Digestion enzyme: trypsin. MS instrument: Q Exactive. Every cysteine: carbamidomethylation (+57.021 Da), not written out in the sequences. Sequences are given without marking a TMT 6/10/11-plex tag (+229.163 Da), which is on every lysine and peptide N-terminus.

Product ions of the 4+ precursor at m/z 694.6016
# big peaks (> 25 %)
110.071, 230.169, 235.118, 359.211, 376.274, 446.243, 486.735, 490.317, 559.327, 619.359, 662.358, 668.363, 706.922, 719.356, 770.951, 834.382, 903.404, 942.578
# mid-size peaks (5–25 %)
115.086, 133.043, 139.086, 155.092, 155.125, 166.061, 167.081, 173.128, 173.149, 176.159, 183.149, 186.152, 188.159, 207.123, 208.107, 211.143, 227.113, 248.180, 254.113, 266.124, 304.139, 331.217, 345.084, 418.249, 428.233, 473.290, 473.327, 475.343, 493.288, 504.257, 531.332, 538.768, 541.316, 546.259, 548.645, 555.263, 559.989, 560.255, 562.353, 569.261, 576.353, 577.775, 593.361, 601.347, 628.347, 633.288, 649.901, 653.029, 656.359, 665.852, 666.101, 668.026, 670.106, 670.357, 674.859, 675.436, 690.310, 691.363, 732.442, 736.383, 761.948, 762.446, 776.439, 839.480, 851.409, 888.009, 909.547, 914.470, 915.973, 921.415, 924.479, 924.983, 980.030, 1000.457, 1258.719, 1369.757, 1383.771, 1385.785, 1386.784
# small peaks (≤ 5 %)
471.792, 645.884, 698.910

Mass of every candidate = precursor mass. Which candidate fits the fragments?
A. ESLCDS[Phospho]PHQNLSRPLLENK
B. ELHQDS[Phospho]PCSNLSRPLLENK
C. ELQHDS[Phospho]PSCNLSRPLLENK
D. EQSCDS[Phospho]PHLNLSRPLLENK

The peptide is ESLCDS[Phospho]PHQNLSRPLLENK (A).

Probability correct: 99%
Fragment matches: 376.274 y1 | 490.317 y2 | 619.359 y3 | 732.442 y4 | 942.578 y6 | 471.792 y6^2+ | 593.361 y8^2+ | 649.901 y9^2+ | 706.922 y10^2+ | 770.951 y11^2+ | 839.480 y12^2+ | 559.989 y12^3+ | 888.009 y13^2+ | 359.211 b1 | 446.243 b2 | 559.327 b3 | 719.356 b4 | 834.382 b5 | 473.290 y2-NH3 | 601.347 y3-H2O | 761.948 y11-H2O^2+ | 980.030 y15-H3PO4^2+ | 428.233 b2-H2O | 541.316 b3-H2O | 903.404 b6-H3PO4 | 1000.457 b7-H3PO4 | 569.261 b8-H3PO4^2+ | 633.288 b9-H3PO4^2+ | 690.310 b10-H3PO4^2+ | 331.217 a1 | 418.249 a2 | 531.332 a3 | 691.363 a4 | 670.106 p-H3PO4^4+ | 183.149 PL-CO internal | 207.123 PH-CO internal | 211.143 PL internal | 235.118 PH internal | 266.124 HQ internal | 110.071 immonium H | 133.043 immonium C(cam) | 230.169 intact tag | 670.357 p-H3PO4^4+ M+1